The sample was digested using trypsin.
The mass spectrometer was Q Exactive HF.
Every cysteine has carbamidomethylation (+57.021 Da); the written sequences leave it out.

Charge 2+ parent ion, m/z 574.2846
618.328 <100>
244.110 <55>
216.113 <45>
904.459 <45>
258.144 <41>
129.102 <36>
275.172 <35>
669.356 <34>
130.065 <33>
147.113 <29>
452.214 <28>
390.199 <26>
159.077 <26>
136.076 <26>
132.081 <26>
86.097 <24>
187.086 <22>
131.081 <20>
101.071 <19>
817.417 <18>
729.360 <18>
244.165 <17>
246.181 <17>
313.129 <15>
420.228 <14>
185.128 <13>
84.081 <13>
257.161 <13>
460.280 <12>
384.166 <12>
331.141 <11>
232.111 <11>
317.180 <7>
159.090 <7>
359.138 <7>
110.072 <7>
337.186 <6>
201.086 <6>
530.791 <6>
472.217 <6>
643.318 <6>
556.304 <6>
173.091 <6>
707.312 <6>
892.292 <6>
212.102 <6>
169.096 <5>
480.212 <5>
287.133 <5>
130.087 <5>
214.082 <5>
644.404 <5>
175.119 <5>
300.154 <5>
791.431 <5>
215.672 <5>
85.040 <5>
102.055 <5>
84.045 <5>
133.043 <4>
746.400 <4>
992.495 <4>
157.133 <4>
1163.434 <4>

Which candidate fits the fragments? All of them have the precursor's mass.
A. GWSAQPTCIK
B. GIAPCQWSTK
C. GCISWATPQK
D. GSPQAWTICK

A fits best.

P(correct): 99%
Interpreted peaks: imm Q-NH3 at 84.045; imm K-NH3 at 84.081; imm L/I at 86.097; imm Q at 101.071; y1-H2O at 129.102; y1-NH3 at 130.087; imm C(cam) at 133.043; y1 at 147.113; imm W at 159.090; a2 at 216.113; b2 at 244.110; internal SAQ at 287.133; b3-H2O at 313.129; b3 at 331.141; internal PTC at 359.138; b4-H2O at 384.166; y3 at 420.228; y5 at 618.328; y6-NH3 at 729.360; y6 at 746.400; y7 at 817.417; y8 at 904.459